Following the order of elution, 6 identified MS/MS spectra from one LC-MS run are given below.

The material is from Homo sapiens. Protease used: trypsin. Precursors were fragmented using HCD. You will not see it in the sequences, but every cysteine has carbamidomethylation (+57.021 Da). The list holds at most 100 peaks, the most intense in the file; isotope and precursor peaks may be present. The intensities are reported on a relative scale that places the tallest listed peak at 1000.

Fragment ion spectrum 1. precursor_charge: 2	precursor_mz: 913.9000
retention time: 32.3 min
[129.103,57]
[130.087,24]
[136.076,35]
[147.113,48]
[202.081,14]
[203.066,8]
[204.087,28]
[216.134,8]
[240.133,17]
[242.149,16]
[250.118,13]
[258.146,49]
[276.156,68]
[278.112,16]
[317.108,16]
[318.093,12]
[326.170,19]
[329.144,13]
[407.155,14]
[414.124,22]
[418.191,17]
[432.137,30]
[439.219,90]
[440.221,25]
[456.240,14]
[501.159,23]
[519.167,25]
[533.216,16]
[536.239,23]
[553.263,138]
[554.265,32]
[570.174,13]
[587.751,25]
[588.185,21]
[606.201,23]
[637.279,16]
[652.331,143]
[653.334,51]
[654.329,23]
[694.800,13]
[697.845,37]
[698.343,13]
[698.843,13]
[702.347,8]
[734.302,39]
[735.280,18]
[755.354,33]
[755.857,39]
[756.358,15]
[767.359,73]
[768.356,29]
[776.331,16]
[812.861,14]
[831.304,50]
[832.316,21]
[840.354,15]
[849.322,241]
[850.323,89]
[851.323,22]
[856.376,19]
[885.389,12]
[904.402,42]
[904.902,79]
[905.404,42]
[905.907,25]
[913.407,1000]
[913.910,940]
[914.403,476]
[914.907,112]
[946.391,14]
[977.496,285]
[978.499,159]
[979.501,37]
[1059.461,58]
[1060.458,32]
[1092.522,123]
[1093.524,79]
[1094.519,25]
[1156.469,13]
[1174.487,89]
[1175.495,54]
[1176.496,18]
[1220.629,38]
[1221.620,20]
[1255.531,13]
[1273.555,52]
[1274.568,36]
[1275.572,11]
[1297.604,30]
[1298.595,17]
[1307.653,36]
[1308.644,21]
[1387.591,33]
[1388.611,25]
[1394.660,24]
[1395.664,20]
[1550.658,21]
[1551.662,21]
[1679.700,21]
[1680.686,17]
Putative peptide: GGSDDSSKDPIDVNYEK selected as M+1
Estimated confidence: 90%
Modified residues: none
Matched intensity: 86%
Assigned peaks: y1 (147.113), y2 (276.156), y3 (439.219), y4 (553.263), y5 (652.331), y6 (767.359), y8 (977.496), y9 (1092.522), y10 (1220.629), y11 (1307.653), y11^2 (654.329), y12 (1394.660), y12^2 (697.845), y13^2 (755.354), y14^2 (812.861), y15^2 (856.376), b3 (202.081), b4 (317.108), b5 (432.137), b6 (519.167), b7 (606.201), b8 (734.302), b9 (849.322), b10 (946.391), b11 (1059.461), b12 (1174.487), b12^2 (587.751), b13 (1273.555), b13^2 (637.279), b14 (1387.591), b15 (1550.658), b16 (1679.700), b16^2 (840.354), y1-H2O (129.103), y1-NH3 (130.087), y2-H2O (258.146), y4-NH3 (536.239), b5-H2O (414.124), b6-H2O (501.159), b7-H2O (588.185), b9-H2O (831.304), b12-H2O (1156.469), b13-H2O (1255.531), p-H2O^2 (904.402), p-NH3^2 (904.902), p^2 (913.407), int SD (203.066), int SK (216.134), int NY-CO (250.118), int NY (278.112), int SDD (318.093), int DPI (326.170), int DVN (329.144), int NYE (407.155), int DSSK (418.191), int PIDVNY (702.347), imm Y (136.076), y3 M+1 (440.221), y4 M+1 (554.265), y5 M+1 (653.334), y12^2 M+1 (698.343), y12^2 M+2 (698.843), y13^2 M+1 (755.857), y13^2 M+2 (756.358), y6 M+1 (768.356), b9 M+1 (850.323), b9 M+2 (851.323), p-NH3^2 M+1 (905.404), p-NH3^2 M+2 (905.907), p^2 M+1 (913.910), y8 M+1 (978.499), y8 M+2 (979.501), b11 M+1 (1060.458), y9 M+1 (1093.524), y9 M+2 (1094.519), b12 M+1 (1175.495), b12 M+2 (1176.496), b13 M+1 (1274.568), b13 M+2 (1275.572), y12 M+1 (1395.664), b15 M+1 (1551.662)

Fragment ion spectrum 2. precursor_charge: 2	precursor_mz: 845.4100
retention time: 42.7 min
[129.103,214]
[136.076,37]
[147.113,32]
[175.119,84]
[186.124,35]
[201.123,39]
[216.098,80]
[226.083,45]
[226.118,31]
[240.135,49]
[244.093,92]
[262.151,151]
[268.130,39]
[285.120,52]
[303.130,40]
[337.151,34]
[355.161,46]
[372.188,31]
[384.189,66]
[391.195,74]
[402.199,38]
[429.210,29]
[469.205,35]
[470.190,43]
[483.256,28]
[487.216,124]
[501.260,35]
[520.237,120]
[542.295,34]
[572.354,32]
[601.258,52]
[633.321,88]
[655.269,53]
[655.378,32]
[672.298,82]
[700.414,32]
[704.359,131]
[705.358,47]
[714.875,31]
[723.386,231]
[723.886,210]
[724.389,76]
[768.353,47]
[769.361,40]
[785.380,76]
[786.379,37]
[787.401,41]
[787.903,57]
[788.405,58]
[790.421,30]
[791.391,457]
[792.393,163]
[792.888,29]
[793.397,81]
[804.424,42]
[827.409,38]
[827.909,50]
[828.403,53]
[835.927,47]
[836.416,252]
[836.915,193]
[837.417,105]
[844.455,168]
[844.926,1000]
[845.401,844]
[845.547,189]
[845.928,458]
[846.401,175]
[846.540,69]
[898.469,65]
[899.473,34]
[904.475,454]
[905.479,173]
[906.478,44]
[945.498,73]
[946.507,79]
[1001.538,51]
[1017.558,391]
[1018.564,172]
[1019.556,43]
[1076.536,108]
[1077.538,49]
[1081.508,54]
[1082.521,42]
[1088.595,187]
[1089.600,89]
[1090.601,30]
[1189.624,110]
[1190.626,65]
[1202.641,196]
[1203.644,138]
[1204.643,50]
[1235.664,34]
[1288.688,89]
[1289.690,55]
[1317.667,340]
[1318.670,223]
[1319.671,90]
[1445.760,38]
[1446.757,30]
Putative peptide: NEKDNALLSAIEESR selected as M+1
Estimated confidence: 90%
Modified residues: none
Matched intensity: 66%
Assigned peaks: y1 (175.119), y2 (262.151), y3 (391.195), y4 (520.237), y5 (633.321), y6 (704.359), y7 (791.391), y8 (904.475), y9 (1017.558), y10 (1088.595), y11 (1202.641), y12 (1317.667), y13 (1445.760), y13^2 (723.386), y14^2 (787.903), b2 (244.093), b3 (372.188), b4 (487.216), b5 (601.258), b6 (672.298), b7 (785.380), b8 (898.469), y13-NH3^2 (714.875), b2-H2O (226.083), b3-NH3 (355.161), b4-H2O (469.205), b4-NH3 (470.190), b6-NH3 (655.269), b7-NH3 (768.353), b7-H2O^2 (384.189), a2 (216.098), p-H2O^2 (835.927), p-NH3^2 (836.416), p^2 (844.926), int LS (201.123), int KDNA (429.210), y6 M+1 (705.358), y13^2 M+1 (723.886), y13^2 M+2 (724.389), b7-NH3 M+1 (769.361), b7 M+1 (786.379), y14^2 M+1 (788.405), y7 M+1 (792.393), y7 M+2 (793.397), p-NH3^2 M+1 (836.915), p-NH3^2 M+2 (837.417), b8 M+1 (899.473), y8 M+1 (905.479), y8 M+2 (906.478), y9 M+1 (1018.564), y10 M+1 (1089.600), y10 M+2 (1090.601), y11 M+1 (1203.644), y11 M+2 (1204.643), y12 M+1 (1318.670), y12 M+2 (1319.671), y13 M+1 (1446.757)

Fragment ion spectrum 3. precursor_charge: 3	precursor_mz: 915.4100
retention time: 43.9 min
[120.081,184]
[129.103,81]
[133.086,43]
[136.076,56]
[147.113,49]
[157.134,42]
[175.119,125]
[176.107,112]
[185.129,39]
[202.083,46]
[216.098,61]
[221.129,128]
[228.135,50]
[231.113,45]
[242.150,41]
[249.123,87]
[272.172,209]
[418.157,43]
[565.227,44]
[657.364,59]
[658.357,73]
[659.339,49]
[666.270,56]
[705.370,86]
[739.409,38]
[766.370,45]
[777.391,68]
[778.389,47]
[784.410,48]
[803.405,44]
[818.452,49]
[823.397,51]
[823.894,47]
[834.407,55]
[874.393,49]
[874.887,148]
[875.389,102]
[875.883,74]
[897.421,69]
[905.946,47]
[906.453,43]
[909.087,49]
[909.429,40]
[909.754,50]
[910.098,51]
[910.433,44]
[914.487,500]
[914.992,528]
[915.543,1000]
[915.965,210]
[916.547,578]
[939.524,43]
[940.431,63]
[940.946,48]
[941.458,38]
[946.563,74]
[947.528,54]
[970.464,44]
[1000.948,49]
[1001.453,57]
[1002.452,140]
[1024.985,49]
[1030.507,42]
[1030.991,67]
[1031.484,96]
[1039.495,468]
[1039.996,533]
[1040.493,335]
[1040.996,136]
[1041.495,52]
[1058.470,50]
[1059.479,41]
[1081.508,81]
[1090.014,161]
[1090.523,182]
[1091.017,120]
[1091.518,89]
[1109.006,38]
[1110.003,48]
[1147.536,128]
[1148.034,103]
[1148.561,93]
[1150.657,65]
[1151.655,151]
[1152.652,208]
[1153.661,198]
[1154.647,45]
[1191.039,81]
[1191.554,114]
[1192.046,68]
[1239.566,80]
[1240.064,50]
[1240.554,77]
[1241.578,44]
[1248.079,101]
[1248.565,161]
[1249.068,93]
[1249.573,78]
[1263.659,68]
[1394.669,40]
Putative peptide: FTNSDTPTSFNHMDSDKLSGLWSR selected as M+1
Estimated confidence: 85%
Modified residues: none
Matched intensity: 38%
Assigned peaks: y1 (175.119), y6 (705.370), y7 (818.452), y8 (946.563), y11 (1263.659), y12 (1394.669), y13^2 (766.370), y14^2 (823.397), y16^2 (940.431), y18^2 (1039.495), y19^2 (1090.014), y20^2 (1147.536), y21^2 (1191.039), y22^2 (1248.079), b2 (249.123), b5 (565.227), b6 (666.270), b22^2 (1241.578), y18-H2O^2 (1030.507), y18-NH3^2 (1030.991), y19-NH3^2 (1081.508), y22-NH3^2 (1239.566), b2-H2O (231.113), a2 (221.129), p-H2O^3 (909.087), int TNSD (418.157), imm F (120.081), y14^2 M+1 (823.894), p-H2O^3 M+1 (909.429), y18-NH3^2 M+1 (1031.484), y18^2 M+1 (1039.996), y18^2 M+2 (1040.493), y18^2 M+3 (1040.996), y19^2 M+1 (1090.523), y19^2 M+2 (1091.017), y19^2 M+3 (1091.518), y20^2 M+1 (1148.034), y22-NH3^2 M+1 (1240.064)

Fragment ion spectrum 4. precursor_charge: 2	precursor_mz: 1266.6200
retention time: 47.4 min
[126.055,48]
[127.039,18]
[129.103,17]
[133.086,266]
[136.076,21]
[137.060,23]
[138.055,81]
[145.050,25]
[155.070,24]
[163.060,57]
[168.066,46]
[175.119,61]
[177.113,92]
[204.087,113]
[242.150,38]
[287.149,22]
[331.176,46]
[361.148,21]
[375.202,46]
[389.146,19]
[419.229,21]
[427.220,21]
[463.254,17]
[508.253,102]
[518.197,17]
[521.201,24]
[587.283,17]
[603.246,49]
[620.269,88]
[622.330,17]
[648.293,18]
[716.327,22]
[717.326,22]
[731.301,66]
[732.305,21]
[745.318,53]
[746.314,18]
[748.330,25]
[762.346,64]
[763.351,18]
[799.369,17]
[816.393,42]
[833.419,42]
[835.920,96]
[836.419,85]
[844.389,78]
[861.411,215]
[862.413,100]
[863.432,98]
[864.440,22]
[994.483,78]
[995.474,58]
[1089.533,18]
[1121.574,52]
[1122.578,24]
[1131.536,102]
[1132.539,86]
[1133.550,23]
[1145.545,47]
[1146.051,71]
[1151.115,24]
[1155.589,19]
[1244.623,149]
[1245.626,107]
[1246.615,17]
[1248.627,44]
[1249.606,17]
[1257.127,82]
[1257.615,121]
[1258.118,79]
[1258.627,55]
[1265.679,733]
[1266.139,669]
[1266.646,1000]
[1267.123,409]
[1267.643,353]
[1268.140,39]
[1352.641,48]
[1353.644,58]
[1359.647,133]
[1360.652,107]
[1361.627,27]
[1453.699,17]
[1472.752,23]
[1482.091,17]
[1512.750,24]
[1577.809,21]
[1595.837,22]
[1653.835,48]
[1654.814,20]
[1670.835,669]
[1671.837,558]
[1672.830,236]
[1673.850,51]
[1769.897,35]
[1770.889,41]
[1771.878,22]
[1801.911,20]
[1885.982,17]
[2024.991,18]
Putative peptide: IQGGYENVPTIDIHMNQIGFER selected as M+1
Estimated confidence: 90%
Modified residues: none
Matched intensity: 40%
Assigned peaks: y1 (175.119), y4 (508.253), y7 (863.432), y8 (994.483), y9 (1131.536), y10 (1244.623), y11 (1359.647), y12 (1472.752), y14 (1670.835), y14^2 (835.920), y15 (1769.897), y20^2 (1145.545), b2 (242.150), b6 (648.293), b7 (762.346), b8 (861.411), b7-NH3 (745.318), b8-NH3 (844.389), a8 (833.419), p-H2O^2 (1257.127), int PTID (427.220), imm Y (136.076), b7 M+1 (763.351), y14^2 M+1 (836.419), b8 M+1 (862.413), y7 M+1 (864.440), y9 M+1 (1132.539), y9 M+2 (1133.550), y20^2 M+1 (1146.051), y10 M+1 (1245.626), y11 M+1 (1360.652), y14 M+1 (1671.837), y14 M+2 (1672.830), y15 M+1 (1770.889), y15 M+2 (1771.878)

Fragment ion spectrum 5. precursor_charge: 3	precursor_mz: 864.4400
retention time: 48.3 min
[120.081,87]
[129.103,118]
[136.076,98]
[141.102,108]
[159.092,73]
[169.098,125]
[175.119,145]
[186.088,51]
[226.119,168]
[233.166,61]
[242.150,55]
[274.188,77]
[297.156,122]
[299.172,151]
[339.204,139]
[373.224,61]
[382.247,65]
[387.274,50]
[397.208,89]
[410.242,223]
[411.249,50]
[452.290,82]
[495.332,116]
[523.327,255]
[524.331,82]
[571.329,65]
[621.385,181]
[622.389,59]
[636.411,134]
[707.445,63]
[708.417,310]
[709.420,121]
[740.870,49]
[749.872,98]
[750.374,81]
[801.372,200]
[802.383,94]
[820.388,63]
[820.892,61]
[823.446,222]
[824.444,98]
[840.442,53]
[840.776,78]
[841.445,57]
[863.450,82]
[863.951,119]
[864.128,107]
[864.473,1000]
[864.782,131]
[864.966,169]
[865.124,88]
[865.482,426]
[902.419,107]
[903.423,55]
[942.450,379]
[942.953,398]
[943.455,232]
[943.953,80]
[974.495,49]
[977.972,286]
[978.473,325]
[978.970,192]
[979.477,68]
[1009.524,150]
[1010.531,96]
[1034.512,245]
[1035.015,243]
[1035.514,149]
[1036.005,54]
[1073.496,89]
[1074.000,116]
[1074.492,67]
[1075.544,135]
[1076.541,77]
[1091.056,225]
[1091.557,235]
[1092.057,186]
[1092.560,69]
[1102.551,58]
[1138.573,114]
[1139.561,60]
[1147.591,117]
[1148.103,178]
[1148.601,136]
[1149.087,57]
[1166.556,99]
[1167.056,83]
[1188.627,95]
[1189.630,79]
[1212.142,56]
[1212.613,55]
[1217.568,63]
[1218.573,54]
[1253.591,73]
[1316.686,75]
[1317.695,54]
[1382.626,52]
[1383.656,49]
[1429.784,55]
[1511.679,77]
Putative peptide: APQLLIAPFKEEDEWDSPHIVR selected as M+1
Estimated confidence: 90%
Modified residues: none
Matched intensity: 61%
Assigned peaks: y1 (175.119), y2 (274.188), y3 (387.274), y5 (621.385), y6 (708.417), y7 (823.446), y8 (1009.524), y9 (1138.573), y10 (1253.591), y11 (1382.626), y12 (1511.679), y13^2 (820.388), y15^2 (942.450), y16^2 (977.972), y17^2 (1034.512), y18^2 (1091.056), y19^2 (1147.591), y21^3 (840.442), b2 (169.098), b3 (297.156), b4 (410.242), b5 (523.327), b6 (636.411), b7 (707.445), b19^2 (1102.551), a2 (141.102), a4 (382.247), a5 (495.332), int PQ (226.119), int QL (242.150), int PQL (339.204), int PFK (373.224), int PQLL (452.290), imm F (120.081), imm W (159.092), b5 M+1 (524.331), y5 M+1 (622.389), y6 M+1 (709.420), y13^2 M+1 (820.892), y7 M+1 (824.444), y21^3 M+1 (840.776), y15^2 M+1 (942.953), y15^2 M+2 (943.455), y15^2 M+3 (943.953), y16^2 M+1 (978.473), y16^2 M+2 (978.970), y16^2 M+3 (979.477), y8 M+1 (1010.531), y17^2 M+1 (1035.015), y17^2 M+2 (1035.514), y18^2 M+1 (1091.557), y18^2 M+2 (1092.057), y18^2 M+3 (1092.560), y19^2 M+1 (1148.103), y19^2 M+2 (1148.601)

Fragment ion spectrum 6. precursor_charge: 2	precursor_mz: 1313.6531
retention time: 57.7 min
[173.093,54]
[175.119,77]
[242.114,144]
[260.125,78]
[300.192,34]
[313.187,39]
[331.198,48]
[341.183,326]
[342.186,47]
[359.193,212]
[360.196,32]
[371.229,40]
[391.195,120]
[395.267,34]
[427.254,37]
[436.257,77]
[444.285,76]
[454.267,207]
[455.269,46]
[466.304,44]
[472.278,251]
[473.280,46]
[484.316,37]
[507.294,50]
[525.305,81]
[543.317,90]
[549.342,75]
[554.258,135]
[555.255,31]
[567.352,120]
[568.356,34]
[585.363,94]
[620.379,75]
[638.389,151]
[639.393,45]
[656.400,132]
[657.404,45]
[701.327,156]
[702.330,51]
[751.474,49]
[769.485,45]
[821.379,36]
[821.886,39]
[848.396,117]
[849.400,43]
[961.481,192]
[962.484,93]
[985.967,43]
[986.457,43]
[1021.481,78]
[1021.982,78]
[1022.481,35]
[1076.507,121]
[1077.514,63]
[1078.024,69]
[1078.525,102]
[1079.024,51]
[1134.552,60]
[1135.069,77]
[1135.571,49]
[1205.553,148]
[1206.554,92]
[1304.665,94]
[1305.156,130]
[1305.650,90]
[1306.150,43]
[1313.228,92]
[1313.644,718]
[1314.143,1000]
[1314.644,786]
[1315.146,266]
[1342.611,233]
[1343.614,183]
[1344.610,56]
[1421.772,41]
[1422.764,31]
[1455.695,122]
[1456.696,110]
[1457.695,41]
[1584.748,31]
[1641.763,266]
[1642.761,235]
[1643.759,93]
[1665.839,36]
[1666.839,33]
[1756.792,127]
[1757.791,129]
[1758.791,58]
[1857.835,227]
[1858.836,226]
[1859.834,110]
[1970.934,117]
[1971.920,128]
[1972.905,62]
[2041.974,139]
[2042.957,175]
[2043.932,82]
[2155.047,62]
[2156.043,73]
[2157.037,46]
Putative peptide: TASVIIALTDGELHEDLFFYSER
Estimated confidence: 99%
Modified residues: none
Precursor mass error: -1.8 ppm
Matched intensity: 62%
Assigned peaks: y1 (175.119), y3 (391.195), y4 (554.258), y5 (701.327), y6 (848.396), y7 (961.481), y8 (1076.507), y9 (1205.553), y10 (1342.611), y11 (1455.695), y12 (1584.748), y13 (1641.763), y13^2 (821.379), y14 (1756.792), y15 (1857.835), y16 (1970.934), y16^2 (985.967), y17 (2041.974), y17^2 (1021.481), y18 (2155.047), b2 (173.093), b3 (260.125), b4 (359.193), b5 (472.278), b6 (585.363), b7 (656.400), b8 (769.485), b14 (1421.772), b16 (1665.839), b3-H2O (242.114), b4-H2O (341.183), b5-H2O (454.267), b6-H2O (567.352), b7-H2O (638.389), b8-H2O (751.474), a4 (331.198), a5 (444.285), p-H2O^2 (1304.665), int SVI (300.192), int ASVI (371.229), b4-H2O M+1 (342.186), b4 M+1 (360.196), b5-H2O M+1 (455.269), b5 M+1 (473.280), b6-H2O M+1 (568.356), b7-H2O M+1 (639.393), b7 M+1 (657.404), y5 M+1 (702.330), y13^2 M+1 (821.886), y6 M+1 (849.400), y7 M+1 (962.484), y17^2 M+1 (1021.982), y17^2 M+2 (1022.481), y8 M+1 (1077.514), y9 M+1 (1206.554), p-H2O^2 M+1 (1305.156), p-H2O^2 M+2 (1305.650), p-H2O^2 M+3 (1306.150), y10 M+1 (1343.614), y10 M+2 (1344.610), b14 M+1 (1422.764), y11 M+1 (1456.696), y11 M+2 (1457.695), y13 M+1 (1642.761), y13 M+2 (1643.759), b16 M+1 (1666.839), y14 M+1 (1757.791), y14 M+2 (1758.791), y15 M+1 (1858.836), y15 M+2 (1859.834), y18 M+1 (2156.043), y18 M+2 (2157.037)